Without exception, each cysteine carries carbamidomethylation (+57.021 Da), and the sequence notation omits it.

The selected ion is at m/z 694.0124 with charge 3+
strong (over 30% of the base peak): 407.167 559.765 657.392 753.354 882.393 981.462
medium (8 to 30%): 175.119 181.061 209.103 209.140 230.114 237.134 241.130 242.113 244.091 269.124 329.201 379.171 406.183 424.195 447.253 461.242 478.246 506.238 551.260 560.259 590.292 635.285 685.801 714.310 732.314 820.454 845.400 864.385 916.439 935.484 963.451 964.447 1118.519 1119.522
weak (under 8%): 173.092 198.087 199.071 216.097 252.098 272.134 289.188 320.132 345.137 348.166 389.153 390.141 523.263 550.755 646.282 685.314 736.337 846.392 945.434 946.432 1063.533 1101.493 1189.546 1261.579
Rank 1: AKGDGSESIATQDYPLSAAAK (confidence 0.90)
PTMs: none; Molecular formula: C88H142N24O34; Precursor mass error: +1.6 ppm; Protein match: Valine--tRNA ligase (valS, Q1LK19); Protein positions: 775-795; Organism: Cupriavidus metallidurans; Observed mass: 2079.015 Da
Fragment assignments: 289.188 (y3), 329.201 (y7(2+)), 447.253 (y5), 523.263 (y10-18(2+)), 657.392 (y7), 714.310 (b8-18), 732.314 (b8), 820.454 (y8), 845.400 (b9), 916.439 (b10), 935.484 (y9), 1063.533 (y10)

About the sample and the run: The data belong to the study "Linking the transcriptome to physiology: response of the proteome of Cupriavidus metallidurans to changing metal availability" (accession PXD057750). Sample species: Cupriavidus metallidurans CH34. Proteolysis: trypsin. Fragment spectra were generated by HCD and measured on Orbitrap Exploris 480.